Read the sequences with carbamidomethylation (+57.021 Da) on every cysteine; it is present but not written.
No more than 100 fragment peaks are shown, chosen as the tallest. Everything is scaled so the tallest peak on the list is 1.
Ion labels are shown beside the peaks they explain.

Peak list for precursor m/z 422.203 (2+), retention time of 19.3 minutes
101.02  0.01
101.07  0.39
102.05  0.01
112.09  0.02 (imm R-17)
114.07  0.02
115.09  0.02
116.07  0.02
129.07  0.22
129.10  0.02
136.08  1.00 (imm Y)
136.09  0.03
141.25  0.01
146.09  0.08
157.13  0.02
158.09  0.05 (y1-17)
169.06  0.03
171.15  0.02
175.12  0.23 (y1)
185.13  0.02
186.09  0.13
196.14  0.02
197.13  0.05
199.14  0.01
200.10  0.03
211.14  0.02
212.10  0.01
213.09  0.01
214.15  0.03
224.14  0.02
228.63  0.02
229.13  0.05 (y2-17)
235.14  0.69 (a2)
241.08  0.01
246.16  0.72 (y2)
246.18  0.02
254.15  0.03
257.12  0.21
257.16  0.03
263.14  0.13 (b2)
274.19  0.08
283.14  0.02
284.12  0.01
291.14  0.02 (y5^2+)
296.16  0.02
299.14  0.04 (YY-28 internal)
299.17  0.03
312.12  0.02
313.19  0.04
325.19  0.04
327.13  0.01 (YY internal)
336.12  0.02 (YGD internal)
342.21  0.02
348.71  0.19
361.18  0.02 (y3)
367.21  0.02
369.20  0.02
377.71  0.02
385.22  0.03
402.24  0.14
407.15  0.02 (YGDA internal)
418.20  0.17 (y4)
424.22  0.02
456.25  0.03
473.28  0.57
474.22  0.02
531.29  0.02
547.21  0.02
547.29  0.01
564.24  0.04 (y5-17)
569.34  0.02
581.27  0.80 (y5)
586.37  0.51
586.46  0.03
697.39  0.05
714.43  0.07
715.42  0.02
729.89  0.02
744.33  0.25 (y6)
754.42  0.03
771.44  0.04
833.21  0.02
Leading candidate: VYYGDAR [99%]
Mods: none; Molecular formula: C38H54N10O12; Calculated mass: 842.3923 Da; Share of listed intensity explained: 53%; Bonds covered: 6 of 6; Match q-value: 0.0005
Likely also present: AGQLAQVR (2+), giving b2 129.07, b3 257.12, y2 274.19, y3 402.24, y4 473.28, y5 586.37, y7 771.44

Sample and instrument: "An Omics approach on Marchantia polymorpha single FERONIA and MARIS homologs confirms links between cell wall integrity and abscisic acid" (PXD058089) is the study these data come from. Sample origin: Marchantia polymorpha. The study compares Marchantia polymorpha knock-down mutants of the FERONIA homolog (Mpfer-1) and the MARIS homolog (Mpmri-1) with wild-type Tak-1 and Tak-2 by transcriptomics and proteomics. It asks how these cell wall integrity components regulate defense and abscisic acid responses. Sample conditions: run type: fraction series; material: thallus with rhizoids; pooled conditions: Tak-1, Tak-2, Mpfer-1, Mpmri-1; extract: strong cation exchange fractionation; fraction: SCX fraction 5. Enzyme: trypsin. Measured on Q Exactive Plus (HCD).